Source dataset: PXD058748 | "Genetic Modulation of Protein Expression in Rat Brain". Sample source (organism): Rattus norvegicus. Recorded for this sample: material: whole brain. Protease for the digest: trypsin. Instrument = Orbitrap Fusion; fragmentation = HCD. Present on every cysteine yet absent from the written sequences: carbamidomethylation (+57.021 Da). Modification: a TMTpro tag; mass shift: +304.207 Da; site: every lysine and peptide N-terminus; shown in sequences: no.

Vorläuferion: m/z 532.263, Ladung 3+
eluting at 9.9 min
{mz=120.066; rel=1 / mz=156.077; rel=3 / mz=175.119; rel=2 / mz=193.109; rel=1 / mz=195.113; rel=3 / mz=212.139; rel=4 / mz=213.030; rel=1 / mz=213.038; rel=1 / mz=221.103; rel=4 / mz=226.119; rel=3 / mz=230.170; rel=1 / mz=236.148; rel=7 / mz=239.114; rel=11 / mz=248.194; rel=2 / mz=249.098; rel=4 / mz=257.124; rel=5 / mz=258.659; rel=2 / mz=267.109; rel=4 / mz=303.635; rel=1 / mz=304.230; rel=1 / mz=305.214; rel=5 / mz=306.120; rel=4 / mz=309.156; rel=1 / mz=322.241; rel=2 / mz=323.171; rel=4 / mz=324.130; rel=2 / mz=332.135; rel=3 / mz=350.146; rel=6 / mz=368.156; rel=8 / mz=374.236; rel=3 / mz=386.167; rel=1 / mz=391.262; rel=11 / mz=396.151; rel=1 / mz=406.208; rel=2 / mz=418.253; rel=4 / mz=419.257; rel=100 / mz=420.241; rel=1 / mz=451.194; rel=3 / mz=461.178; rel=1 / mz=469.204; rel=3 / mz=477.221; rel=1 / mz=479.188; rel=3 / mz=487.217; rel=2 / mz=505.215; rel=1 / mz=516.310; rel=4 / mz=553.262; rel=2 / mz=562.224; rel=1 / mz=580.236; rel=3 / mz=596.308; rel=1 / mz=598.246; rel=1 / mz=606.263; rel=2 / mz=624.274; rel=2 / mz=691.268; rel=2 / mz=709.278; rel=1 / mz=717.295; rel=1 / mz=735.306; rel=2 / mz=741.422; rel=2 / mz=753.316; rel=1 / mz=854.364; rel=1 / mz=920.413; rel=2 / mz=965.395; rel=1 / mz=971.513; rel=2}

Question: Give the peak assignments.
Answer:
ion	m/z
y1	120.07
y2	257.12
y3	386.17
y4	487.22
y5	624.27
y6	753.32
y7	854.36
b1	419.26
b2	516.31
b4	741.42
b6	971.51
y2-18	239.11
y3-18	368.16
y4-18	469.20
y5-18	606.26
y5-18^2+	303.64
y6-18	735.31
y8-17	965.40
b8-18^2+	596.31
a1	391.26
int(PP)	195.11
int(PQ)	226.12
int(EH-18)	249.10
int(EH)	267.11
int(PPQ)	323.17
int(HTEH)	505.22
int(PPQTE)	553.26
cleaved tag	305.21

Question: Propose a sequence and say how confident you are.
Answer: {"NPPQTEHTEHT": "99%"}

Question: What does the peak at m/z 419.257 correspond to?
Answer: It is b1 at m/z 419.257: the first residue (N), charge 1+.